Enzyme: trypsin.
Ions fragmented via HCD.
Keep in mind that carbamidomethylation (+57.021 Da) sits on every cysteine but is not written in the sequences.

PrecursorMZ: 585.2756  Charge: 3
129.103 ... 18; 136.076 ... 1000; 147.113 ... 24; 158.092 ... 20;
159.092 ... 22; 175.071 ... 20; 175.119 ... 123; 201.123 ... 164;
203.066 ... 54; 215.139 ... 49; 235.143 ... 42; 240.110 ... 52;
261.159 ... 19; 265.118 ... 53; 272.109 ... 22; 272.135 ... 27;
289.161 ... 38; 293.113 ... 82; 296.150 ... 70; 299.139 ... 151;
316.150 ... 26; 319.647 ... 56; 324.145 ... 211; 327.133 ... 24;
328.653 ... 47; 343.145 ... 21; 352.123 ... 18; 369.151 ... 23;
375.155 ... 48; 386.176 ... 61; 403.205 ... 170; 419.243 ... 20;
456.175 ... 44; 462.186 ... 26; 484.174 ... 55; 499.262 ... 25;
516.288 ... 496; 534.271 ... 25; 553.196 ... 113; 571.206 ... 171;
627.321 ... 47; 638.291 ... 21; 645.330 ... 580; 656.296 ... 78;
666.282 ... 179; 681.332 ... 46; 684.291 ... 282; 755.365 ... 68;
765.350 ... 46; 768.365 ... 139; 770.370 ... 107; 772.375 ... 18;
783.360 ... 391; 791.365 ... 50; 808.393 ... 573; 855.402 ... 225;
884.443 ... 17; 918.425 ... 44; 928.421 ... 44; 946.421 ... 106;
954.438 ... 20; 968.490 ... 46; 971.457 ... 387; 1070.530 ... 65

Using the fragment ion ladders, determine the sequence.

Precursor neutral mass is 1752.805 Da (m/z 585.2756, charge state 3+).

In the y series, reading runs from the C-terminus and begins at water plus a proton (19.018):
y1 175.119: +156.101 = R
y2 289.161: +114.042 = N
y3 403.205: +114.044 = N
y4 516.288: +113.083 = L/I
y5 645.330: +129.042 = E
y6 808.393: +163.063 = Y
y7 971.457: +163.064 = Y
y8 1070.530: +99.073 = V
How far from the last y ion to MH+? 683.28 = a gap, not read here

b ions in order from the N-terminus, measured from a proton (1.007):
b2 324.145: +323.138 = a gap that may be H + W (this step gives no order)
b3 484.174: +160.029 = C(+57.02)
b4 571.206: +87.032 = S
b5 684.291: +113.085 = L/I
b6 783.360: +99.069 = V
b7 946.421: +163.061 = Y

These steps get as far as {323.138}CSLVYYELNNR, leaving the gaps open. Each L may be isoleucine.

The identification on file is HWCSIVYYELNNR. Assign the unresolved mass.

The gap of 323.138 is HW, calculated 323.138.
Whole peptide: calculated 1752.804 Da, measured 1752.805.

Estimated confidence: 99%
Annotated peaks: 175.12 y1; 289.16 y2; 403.21 y3; 516.29 y4; 645.33 y5; 808.39 y6; 971.46 y7; 1070.53 y8; 324.15 b2; 484.17 b3; 571.21 b4; 684.29 b5; 783.36 b6; 946.42 b7; 158.09 y1-NH3; 272.14 y2-NH3; 386.18 y3-NH3; 499.26 y4-NH3; 627.32 y5-H2O; 791.37 y6-NH3; 954.44 y7-NH3; 553.20 b4-H2O; 666.28 b5-H2O; 765.35 b6-H2O; 296.15 a2; 456.18 a3; 656.30 a5; 755.37 a6; 918.43 a7; 201.12 int. SI; 265.12 int. YE-CO; 293.11 int. YE; 299.14 int. YY-CO; 327.13 int. YY; 136.08 imm Y; 159.09 imm W